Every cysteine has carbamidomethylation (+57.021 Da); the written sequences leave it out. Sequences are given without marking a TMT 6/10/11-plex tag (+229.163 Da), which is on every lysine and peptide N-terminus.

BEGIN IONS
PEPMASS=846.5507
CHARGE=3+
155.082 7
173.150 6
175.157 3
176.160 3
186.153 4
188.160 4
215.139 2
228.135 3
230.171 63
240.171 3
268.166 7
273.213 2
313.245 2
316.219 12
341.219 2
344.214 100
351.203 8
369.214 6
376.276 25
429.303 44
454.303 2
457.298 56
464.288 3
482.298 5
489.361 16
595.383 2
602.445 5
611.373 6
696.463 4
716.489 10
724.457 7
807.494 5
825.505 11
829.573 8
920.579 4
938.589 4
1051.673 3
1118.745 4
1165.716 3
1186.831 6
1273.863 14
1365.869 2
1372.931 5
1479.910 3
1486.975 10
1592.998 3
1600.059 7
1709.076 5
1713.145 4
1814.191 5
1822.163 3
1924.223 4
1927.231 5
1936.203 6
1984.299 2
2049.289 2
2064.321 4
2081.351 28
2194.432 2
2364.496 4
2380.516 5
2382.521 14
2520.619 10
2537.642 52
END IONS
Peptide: NIPGITLLNVSKLNILK [99%]
Modifications: only the fixed ones | Error: +0.6 ppm | Cleavages seen: 16 of 16 | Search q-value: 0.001 | Organism: Homo sapiens | Neutral mass: 2536.630 Da
Ion assignments: 376.276 -> y1 +K; 489.361 -> y2 +L; 602.445 -> y3 +I; 716.489 -> y4 +N; 829.573 -> y5 +L; 1186.831 -> y6 +K; 1273.863 -> y7 +S; 1372.931 -> y8 +V; 1486.975 -> y9 +N; 1600.059 -> y10 +L; 1713.145 -> y11 +L; 1814.191 -> y12 +T; 1984.299 -> y14 +GI; 2081.351 -> y15 +P; 2194.432 -> y16 +I; 344.214 -> b1 +N; 457.298 -> b2 +I; 611.373 -> b4 +PG; 724.457 -> b5 +I; 825.505 -> b6 +T; 938.589 -> b7 +L; 1051.673 -> b8 +L; 1165.716 -> b9 +N; 1709.076 -> b12 +VSK; 1822.163 -> b13 +L; 1936.203 -> b14 +N; 2049.289 -> b15 +I; 2064.321 -> y15-NH3; 807.494 -> b6-H2O; 920.579 -> b7-H2O; 316.219 -> a1; 429.303 -> a2; 696.463 -> a5; 2537.642 -> prec; 155.082 -> internal PG; 215.139 -> internal IT; 228.135 -> internal LN; 268.166 -> internal IPG; 341.219 -> internal LLN; 369.214 -> internal PGIT; 454.303 -> internal LNIL; 482.298 -> internal PGITL; 595.383 -> internal PGITLL; 230.171 -> whole tag

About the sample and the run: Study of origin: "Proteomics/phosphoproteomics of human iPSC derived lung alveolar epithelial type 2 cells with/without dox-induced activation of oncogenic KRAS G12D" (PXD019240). The sample was prepared from Homo sapiens. Sample conditions: strain: iPSC line with NKX2-1 GFP and SFTPC tdTomato reporters; material: iPSC-derived alveolar epithelial type 2 cells; genotype: doxycycline-inducible KRAS G12D in AAVS1; extract: whole proteome; tmt mix: doxycycline vs vehicle. The proteins underwent trypsin digestion. Measured on Q Exactive HF-X. Multiply charged fragments may be listed at their singly charged m/z, since the data were charge-deconvoluted.